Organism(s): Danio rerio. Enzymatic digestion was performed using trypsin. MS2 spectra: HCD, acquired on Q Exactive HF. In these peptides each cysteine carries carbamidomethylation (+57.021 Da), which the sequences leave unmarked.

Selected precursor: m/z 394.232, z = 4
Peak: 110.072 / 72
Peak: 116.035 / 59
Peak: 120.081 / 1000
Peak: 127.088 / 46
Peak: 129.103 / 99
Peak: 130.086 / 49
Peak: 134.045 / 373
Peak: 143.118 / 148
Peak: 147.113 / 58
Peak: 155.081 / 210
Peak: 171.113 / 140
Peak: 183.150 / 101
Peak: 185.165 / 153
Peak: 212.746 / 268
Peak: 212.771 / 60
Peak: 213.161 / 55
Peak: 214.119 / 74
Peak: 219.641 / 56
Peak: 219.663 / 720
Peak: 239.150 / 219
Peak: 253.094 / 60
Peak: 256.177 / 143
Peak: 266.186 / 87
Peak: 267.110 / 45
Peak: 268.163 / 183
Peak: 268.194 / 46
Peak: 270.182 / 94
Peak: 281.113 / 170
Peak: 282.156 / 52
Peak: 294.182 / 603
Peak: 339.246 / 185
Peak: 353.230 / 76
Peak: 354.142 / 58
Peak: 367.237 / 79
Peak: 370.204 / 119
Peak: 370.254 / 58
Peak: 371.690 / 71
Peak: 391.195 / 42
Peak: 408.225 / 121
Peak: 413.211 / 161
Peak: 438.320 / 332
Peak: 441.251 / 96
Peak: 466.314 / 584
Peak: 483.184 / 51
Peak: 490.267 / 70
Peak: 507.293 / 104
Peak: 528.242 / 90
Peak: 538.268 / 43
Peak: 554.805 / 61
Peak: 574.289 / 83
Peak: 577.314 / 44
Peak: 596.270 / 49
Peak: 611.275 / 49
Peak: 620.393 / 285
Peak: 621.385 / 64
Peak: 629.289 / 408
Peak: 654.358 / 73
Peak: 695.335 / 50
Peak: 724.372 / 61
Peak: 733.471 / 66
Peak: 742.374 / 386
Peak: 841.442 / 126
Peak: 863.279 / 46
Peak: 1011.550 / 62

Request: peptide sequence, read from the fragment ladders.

The precursor's neutral mass is 1572.899 Da, given m/z 394.232 and charge 4+.

y series read C-terminus first; origin at water plus a proton (19.018):
y1 147.113: +128.095 = K
y3 413.211: +266.098 = possibly E + H
y4 528.242: +115.031 = D
y5 629.289: +101.047 = T
y6 742.374: +113.085 = L/I
y7 841.442: +99.068 = V
y9 1011.550: +170.108 = possibly A + V, or G + L/I
Last y -> MH+ (whole peptide): 562.36 = residues not identified by this step

b series, read from the N-terminus, beginning at a proton (1.007):
b2 256.177: +255.170 = possibly R + V
b3 353.230: +97.053 = P
b4 466.314: +113.084 = L/I
b6 620.393: +154.079 = possibly G + P
b7 733.471: +113.078 = L/I

Between the cleavages of b 466.314 and y 1011.550, by the precursor mass: 97.05 = P
Between the cleavages of b 620.393 and y 1011.550, by the precursor mass: 57.03 = G

These singly charged ions give only part of the sequence: [255.170]PLPGLVLTD[266.098]K. L stands for leucine or isoleucine, which have the same mass.

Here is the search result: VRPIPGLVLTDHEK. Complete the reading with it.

255.170: VR, 255.170 by calculation
266.098: HE, 266.102 by calculation
Its calculated mass is 1572.899 Da, and the precursor gives 1572.899.

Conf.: high, 99%
Explained peaks:
| m/z | ion |
|---|---|
| 110.07 | immonium H |
| 129.10 | y1-H2O |
| 130.09 | y1-NH3 |
| 147.11 | y1 |
| 239.15 | b2-NH3 |
| 256.18 | b2 |
| 270.18 | internal-GLV |
| 353.23 | b3 |
| 354.14 | internal-TDH |
| 367.24 | b7++ |
| 370.20 | y10+++ |
| 371.69 | y6++ |
| 413.21 | y3 |
| 438.32 | a4 |
| 466.31 | b4 |
| 483.18 | internal-TDHE |
| 528.24 | y4 |
| 554.81 | y10++ |
| 611.28 | y5-H2O |
| 620.39 | b6 |
| 629.29 | y5 |
| 724.37 | y6-H2O |
| 733.47 | b7 |
| 742.37 | y6 |
| 841.44 | y7 |
| 1011.55 | y9 |